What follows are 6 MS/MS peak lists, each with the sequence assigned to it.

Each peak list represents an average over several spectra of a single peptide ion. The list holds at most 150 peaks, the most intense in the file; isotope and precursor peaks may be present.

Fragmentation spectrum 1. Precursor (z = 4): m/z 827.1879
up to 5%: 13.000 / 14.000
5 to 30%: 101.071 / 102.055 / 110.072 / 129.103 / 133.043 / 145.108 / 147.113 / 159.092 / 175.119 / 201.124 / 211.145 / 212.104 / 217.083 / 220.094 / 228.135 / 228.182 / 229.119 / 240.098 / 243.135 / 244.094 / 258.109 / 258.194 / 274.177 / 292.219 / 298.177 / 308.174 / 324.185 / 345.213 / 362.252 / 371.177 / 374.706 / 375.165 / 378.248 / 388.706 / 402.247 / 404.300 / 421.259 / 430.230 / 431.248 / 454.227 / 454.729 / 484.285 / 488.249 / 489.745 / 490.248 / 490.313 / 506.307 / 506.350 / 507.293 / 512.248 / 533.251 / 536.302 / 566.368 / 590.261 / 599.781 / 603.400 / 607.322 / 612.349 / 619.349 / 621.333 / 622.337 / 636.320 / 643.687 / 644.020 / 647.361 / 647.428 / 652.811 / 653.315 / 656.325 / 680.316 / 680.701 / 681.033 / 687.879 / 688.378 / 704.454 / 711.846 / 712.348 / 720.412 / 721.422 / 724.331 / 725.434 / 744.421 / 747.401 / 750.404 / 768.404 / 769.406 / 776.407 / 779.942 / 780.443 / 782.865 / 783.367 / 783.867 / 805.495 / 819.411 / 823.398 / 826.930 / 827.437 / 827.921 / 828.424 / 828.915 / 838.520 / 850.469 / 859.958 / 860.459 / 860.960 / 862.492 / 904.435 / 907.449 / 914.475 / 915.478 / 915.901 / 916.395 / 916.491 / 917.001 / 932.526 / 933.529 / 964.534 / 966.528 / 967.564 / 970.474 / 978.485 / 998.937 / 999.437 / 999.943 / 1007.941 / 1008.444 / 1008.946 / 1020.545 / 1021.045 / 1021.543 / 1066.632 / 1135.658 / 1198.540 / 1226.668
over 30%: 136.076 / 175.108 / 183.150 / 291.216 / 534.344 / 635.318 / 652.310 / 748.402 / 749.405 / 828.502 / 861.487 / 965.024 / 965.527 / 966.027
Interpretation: [iTRAQ4plex]-DDLFLIATSEQPLC[Carbamidomethyl]ALHK[iTRAQ4plex]DETIESK[iTRAQ4plex]
Posterior probability: 0.99
PTMs: an iTRAQ 4-plex tag on the N-terminus, carbamidomethylation on C14, an iTRAQ 4-plex tag on K18 and an iTRAQ 4-plex tag on K25
Calculated monoisotopic mass: 3304.7226 Da
Stretches of unproven order: D1-D2, T8-Q11, P12-L13, K18-D19, E20-I22
Peaks accounted for:
y_1	291.216
y_2	378.248
y_3	507.293
y_6	850.469
y_8^2	619.349
y_9^2	687.879
y_10^2	744.421
y_11^2	779.942
y_12^2	859.958
y_14^2	965.024
y_14^3	643.687
b_2	375.165
b_3	488.249
b_4	635.318
b_5	748.402
b_6	861.487
b_7	932.526
y_15-NH3^2	1020.545
a_4	607.322
a_5	720.412
int(PLC[Carbamidomethyl])	371.177
immonium Q	101.071
immonium E	102.055
immonium H	110.072
immonium C(cam)	133.043
whole tag	145.108
y_1 M+1	292.219
b_4 M+1	636.320
y_14^3 M+1	644.020
y_9^2 M+1	688.378
a_5 M+1	721.422
b_5 M+1	749.405
b_5 M+2	750.404
y_11^2 M+1	780.443
y_12^2 M+1	860.459
y_12^2 M+2	860.960
b_6 M+1	862.492
b_7 M+1	933.529
y_14^2 M+1	965.527
y_14^2 M+2	966.027
y_14^2 M+3	966.528
y_15-NH3^2 M+1	1021.045
y_15-NH3^2 M+2	1021.543

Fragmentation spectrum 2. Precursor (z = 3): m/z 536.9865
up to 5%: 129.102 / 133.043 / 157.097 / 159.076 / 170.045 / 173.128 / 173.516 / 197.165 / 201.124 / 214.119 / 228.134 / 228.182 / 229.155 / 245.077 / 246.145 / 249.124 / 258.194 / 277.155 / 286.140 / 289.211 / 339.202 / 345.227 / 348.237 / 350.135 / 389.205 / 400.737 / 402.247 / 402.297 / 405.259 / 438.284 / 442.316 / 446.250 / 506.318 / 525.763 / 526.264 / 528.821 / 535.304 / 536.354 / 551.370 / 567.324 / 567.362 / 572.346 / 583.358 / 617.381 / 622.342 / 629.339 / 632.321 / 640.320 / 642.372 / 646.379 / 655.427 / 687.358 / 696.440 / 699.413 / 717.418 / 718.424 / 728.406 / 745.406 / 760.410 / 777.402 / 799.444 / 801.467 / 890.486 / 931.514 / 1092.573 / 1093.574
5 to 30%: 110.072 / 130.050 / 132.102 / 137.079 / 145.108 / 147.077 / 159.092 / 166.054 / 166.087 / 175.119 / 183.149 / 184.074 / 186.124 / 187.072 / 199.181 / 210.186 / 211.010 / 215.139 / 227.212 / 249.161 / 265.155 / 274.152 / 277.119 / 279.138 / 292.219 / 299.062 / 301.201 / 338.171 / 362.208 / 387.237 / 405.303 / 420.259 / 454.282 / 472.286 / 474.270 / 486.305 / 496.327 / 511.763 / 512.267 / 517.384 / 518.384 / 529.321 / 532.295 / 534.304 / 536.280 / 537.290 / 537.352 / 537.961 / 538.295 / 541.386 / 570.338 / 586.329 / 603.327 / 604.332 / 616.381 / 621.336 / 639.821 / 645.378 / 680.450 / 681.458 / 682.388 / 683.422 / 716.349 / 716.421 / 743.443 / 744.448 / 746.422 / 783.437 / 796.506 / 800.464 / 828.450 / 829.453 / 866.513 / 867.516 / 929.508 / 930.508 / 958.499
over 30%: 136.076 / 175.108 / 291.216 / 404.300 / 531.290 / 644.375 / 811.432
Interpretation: [iTRAQ4plex]-ESLGLVGEYLLK[iTRAQ4plex]
Posterior probability: 0.99
PTMs: an iTRAQ 4-plex tag on the N-terminus and an iTRAQ 4-plex tag on K12
Calculated monoisotopic mass: 1607.9378 Da
Stretches of unproven order: S2-L3
Peaks accounted for:
y_1	291.216
y_2	404.300
y_3	517.384
y_4	680.450
y_6	866.513
b_1	274.152
b_3	474.270
b_4	531.290
b_5	644.375
b_6	743.443
b_7	800.464
b_8	929.508
b_9	1092.573
y_10-NH3^2	616.381
int(VG-CO)	129.102
int(VG)	157.097
int(GE-CO)	159.076
int(SL-CO)	173.128
int(GE)	187.072
int(SL)	201.124
int(YL-CO)	249.161
int(YL)	277.155
int(VGE)	286.140
int(GEY)	350.135
immonium Y	136.076
whole tag	145.108
immonium Y M+1	137.079
y_1 M+1	292.219
y_2 M+1	405.303
y_3 M+1	518.384
b_4 M+1	532.295
b_5 M+1	645.378
b_5 M+2	646.379
y_4 M+1	681.458
b_6 M+1	744.448
b_7 M+1	801.467
y_6 M+1	867.516
b_8 M+1	930.508
b_8 M+2	931.514
b_9 M+1	1093.574

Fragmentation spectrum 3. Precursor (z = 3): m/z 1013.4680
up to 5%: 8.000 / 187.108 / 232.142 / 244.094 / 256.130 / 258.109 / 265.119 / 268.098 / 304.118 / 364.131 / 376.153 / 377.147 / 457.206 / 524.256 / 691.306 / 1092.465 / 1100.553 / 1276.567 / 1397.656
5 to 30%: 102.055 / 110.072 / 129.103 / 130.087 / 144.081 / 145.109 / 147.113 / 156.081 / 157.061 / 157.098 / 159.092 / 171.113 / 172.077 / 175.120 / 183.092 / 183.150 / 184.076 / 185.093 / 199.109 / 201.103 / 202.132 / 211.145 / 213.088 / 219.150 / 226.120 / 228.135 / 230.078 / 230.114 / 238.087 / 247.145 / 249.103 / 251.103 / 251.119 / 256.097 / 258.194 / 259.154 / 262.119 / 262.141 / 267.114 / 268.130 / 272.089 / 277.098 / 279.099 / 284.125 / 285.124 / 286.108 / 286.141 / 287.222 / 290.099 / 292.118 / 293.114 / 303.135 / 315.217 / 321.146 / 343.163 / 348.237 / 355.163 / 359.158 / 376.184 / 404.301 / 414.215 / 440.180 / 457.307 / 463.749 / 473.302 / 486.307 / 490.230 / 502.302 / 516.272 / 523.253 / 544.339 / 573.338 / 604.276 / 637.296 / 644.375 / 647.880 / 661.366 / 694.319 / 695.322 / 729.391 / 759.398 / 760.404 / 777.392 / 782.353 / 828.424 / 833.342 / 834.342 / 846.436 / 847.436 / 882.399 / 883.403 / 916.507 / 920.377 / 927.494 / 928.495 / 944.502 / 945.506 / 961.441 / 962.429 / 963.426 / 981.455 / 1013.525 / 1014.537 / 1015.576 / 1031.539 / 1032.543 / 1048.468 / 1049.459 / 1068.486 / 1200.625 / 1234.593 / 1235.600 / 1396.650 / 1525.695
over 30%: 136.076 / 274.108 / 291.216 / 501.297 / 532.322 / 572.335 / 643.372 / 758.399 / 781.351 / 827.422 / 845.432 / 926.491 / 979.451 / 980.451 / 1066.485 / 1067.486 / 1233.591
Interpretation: [iTRAQ4plex]-GLWAADSVSSDYETW[Oxidation]SPTSGNFNDK[iTRAQ4plex]
Posterior probability: 0.99
PTMs: an iTRAQ 4-plex tag on the N-terminus, oxidation on W15 and an iTRAQ 4-plex tag on K25
Calculated monoisotopic mass: 3037.3821 Da
Stretches of unproven order: S10-D11, T14-D24
Peaks accounted for:
y_1	291.216
b_1	202.132
b_2	315.217
b_3	501.297
b_4	572.335
b_5	643.372
b_6	758.399
b_7	845.432
b_8	944.502
b_9	1031.539
b_11	1233.591
b_12	1396.650
b_13	1525.695
b_7-H2O	827.422
b_8-H2O	926.491
b_10-H2O	1100.553
a_2	287.222
a_3	473.302
a_4	544.339
a_8	916.507
int(ADS-H2O)	256.097
int(AAD)	258.109
int(SPT-H2O)	268.130
int(SSD-H2O)	272.089
int(ADS)	274.108
int(SPT)	286.141
int(SSD)	290.099
int(PTSG)	343.163
int(FND)	377.147
int(PTSGN)	457.206
int(PTSGNF)	604.276
immonium E	102.055
immonium Y	136.076
immonium W	159.092
whole tag	145.109
b_3 M+1	502.302
b_4 M+1	573.338
b_5 M+1	644.375
b_6 M+1	759.398
b_6 M+2	760.404
b_7-H2O M+1	828.424
b_7 M+1	846.436
b_7 M+2	847.436
b_8-H2O M+1	927.494
b_8-H2O M+2	928.495
b_8 M+1	945.506
b_9 M+1	1032.543
b_11 M+1	1234.593
b_11 M+2	1235.600
b_12 M+1	1397.656

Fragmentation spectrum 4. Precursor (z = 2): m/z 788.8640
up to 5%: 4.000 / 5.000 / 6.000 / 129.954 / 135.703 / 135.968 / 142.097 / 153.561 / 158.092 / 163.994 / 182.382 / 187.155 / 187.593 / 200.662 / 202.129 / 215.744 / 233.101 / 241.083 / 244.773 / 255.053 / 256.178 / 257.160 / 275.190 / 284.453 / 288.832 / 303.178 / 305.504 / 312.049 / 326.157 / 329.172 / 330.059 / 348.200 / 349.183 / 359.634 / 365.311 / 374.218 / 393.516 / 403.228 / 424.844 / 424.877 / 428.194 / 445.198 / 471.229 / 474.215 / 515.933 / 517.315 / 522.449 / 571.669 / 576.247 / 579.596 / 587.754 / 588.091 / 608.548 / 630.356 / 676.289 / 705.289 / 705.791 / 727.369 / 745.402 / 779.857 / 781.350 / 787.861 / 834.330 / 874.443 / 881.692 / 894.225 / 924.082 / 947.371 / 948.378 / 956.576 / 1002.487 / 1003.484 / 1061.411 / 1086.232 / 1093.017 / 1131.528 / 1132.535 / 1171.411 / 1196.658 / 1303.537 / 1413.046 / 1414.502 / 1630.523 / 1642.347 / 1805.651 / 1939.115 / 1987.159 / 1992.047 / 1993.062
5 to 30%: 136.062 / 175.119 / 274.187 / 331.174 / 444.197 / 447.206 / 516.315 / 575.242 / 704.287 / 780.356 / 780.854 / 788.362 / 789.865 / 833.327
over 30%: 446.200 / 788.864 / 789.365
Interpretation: [iTRAQ4plex]-GEDEEENNLEVR
Posterior probability: 0.99
PTMs: an iTRAQ 4-plex tag on the N-terminus
Calculated monoisotopic mass: 1575.7134 Da
Stretches of unproven order: none
Peaks accounted for:
y_1	175.119
y_2	274.187
y_3	403.228
y_4	516.315
y_5	630.356
y_8	1002.487
y_9	1131.528
b_1	202.129
b_2	331.174
b_3	446.200
b_4	575.242
b_5	704.287
b_6	833.327
b_7	947.371
b_8	1061.411
b_10	1303.537
y_1-NH3	158.092
y_2-H2O	256.178
y_2-NH3	257.160
y_6-NH3	727.369
b_3-H2O	428.194
a_2	303.178
a_5	676.289
precursor-H2O^2	779.857
precursor-NH3^2	780.356
precursor^2	788.864
y_2 M+1	275.190
b_3 M+1	447.206
y_4 M+1	517.315
b_4 M+1	576.247
b_5 M+1	705.289
precursor-NH3^2 M+1	780.854
precursor-NH3^2 M+2	781.350
precursor^2 M+1	789.365
precursor^2 M+2	789.865
b_6 M+1	834.330
b_7 M+1	948.378
y_8 M+1	1003.484
y_9 M+1	1132.535

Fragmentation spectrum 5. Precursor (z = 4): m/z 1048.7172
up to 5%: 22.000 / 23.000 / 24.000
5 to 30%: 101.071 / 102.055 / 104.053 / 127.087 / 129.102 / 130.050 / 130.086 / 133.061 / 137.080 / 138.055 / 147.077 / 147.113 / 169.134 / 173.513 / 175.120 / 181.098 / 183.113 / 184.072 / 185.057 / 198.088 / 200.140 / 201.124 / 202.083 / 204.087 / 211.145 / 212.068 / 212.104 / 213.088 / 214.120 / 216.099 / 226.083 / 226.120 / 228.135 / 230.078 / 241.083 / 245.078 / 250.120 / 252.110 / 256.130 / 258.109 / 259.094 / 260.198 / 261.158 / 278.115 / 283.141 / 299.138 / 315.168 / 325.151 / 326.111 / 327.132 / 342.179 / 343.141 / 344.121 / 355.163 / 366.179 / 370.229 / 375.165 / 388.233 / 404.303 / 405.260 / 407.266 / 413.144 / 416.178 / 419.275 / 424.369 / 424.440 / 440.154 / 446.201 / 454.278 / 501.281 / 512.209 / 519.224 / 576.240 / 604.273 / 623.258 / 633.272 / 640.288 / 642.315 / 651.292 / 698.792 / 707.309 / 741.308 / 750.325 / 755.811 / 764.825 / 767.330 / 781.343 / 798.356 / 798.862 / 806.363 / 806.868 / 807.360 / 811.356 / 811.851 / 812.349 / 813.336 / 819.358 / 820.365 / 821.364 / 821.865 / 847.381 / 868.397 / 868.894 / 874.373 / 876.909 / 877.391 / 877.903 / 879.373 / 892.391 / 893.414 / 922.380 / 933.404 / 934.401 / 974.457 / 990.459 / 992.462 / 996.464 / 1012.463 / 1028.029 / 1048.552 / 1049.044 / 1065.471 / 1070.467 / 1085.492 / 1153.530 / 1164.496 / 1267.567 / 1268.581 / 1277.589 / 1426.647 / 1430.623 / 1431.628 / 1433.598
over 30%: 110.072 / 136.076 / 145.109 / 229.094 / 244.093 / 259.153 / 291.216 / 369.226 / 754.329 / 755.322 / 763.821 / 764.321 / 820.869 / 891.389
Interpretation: [iTRAQ4plex]-DDTQTNNHNNNNIIINNNNNYYYNYVHNNYGMR
Posterior probability: 0.99
PTMs: an iTRAQ 4-plex tag on the N-terminus
Calculated monoisotopic mass: 4190.8396 Da
Stretches of unproven order: D1-D2, T3-Q4, T5-N6, I15-Y22, N29-M32
Peaks accounted for:
y_1	175.120
y_5	640.288
y_6	754.329
y_7	891.389
y_7^2	446.201
y_8	990.459
y_9	1153.530
y_10	1267.567
y_11	1430.623
b_2	375.165
b_4	604.273
b_6	819.358
b_7	933.404
b_8	1070.467
b_12^2	763.821
b_13^2	820.365
b_14^2	876.909
y_5-NH3	623.258
y_7-NH3	874.373
y_11-NH3^2	707.309
b_13-H2O^2	811.356
b_14-NH3^2	868.397
int(NNI)	342.179
int(NNN)	343.141
immonium Q	101.071
immonium M	104.053
immonium H	110.072
immonium Y	136.076
whole tag	145.109
immonium Y M+1	137.080
b_12^2 M+1	764.321
b_12^2 M+2	764.825
b_13-H2O^2 M+1	811.851
b_13^2 M+1	820.869
b_13^2 M+2	821.364
b_13^2 M+3	821.865
b_14-NH3^2 M+1	868.894
y_7 M+1	892.391
b_7 M+1	934.401
y_10 M+1	1268.581
y_11 M+1	1431.628

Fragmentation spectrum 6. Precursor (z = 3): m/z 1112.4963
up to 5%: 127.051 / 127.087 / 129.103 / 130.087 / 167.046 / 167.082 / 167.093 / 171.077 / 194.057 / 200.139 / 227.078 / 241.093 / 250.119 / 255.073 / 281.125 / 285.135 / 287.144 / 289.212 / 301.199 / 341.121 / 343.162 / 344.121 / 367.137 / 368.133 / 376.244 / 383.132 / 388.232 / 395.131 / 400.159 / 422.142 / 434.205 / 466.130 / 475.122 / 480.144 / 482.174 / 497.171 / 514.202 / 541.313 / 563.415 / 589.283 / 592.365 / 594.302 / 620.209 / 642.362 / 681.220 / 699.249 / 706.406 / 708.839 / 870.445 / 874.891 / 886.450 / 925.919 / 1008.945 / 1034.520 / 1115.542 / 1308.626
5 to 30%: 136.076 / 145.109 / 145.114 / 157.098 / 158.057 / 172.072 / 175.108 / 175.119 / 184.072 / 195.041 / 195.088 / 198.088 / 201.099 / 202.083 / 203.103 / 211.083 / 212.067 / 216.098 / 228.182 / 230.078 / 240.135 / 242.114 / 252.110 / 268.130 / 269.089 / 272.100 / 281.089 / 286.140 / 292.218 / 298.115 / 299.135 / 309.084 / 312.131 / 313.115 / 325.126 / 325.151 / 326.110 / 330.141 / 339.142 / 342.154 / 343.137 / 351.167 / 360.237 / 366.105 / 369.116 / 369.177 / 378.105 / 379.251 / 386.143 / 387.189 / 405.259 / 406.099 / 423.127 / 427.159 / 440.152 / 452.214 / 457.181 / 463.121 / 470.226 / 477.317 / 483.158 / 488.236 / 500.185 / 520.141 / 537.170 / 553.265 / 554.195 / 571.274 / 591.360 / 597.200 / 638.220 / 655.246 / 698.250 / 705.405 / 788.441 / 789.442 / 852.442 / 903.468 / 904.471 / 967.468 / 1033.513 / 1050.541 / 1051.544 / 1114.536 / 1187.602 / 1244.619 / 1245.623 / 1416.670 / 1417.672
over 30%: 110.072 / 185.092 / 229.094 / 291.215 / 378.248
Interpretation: [iTRAQ4plex]-GGNNNNTTTTTTTTSNMGDGHFDM[Oxidation]NNVSK[iTRAQ4plex]
Posterior probability: 0.90
PTMs: an iTRAQ 4-plex tag on the N-terminus, oxidation on M24 and an iTRAQ 4-plex tag on K29
Calculated monoisotopic mass: 3334.4670 Da
Stretches of unproven order: G1-D19, G20-H21
Peaks accounted for:
y_1	291.215
y_2	378.248
y_3	477.317
y_4	591.360
y_5	705.405
y_6	852.442
y_7	967.468
y_8	1114.536
y_10	1308.626
y_2-H2O	360.237
y_6-CH4SO	788.441
y_7-CH4SO	903.468
y_8-CH4SO	1050.541
y_9-CH4SO	1187.602
y_10-CH4SO	1244.619
y_12-CH4SO	1416.670
int(GDG)	230.078
int(NNT-H2O)	312.131
int(NNT)	330.141
int(GHF)	342.154
int(NNN)	343.137
int(GDGH)	367.137
int(HFD)	400.159
int(NNNN)	457.181
immonium H	110.072
whole tag	145.109
y_1 M+1	292.218
y_2 M+1	379.251
y_4 M+1	592.365
y_5 M+1	706.406
y_6-CH4SO M+1	789.442
y_7-CH4SO M+1	904.471
y_8-CH4SO M+1	1051.544
y_8 M+1	1115.542
y_10-CH4SO M+1	1245.623
y_12-CH4SO M+1	1417.672

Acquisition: Sample species: Plasmodium falciparum. Frag. method: HCD.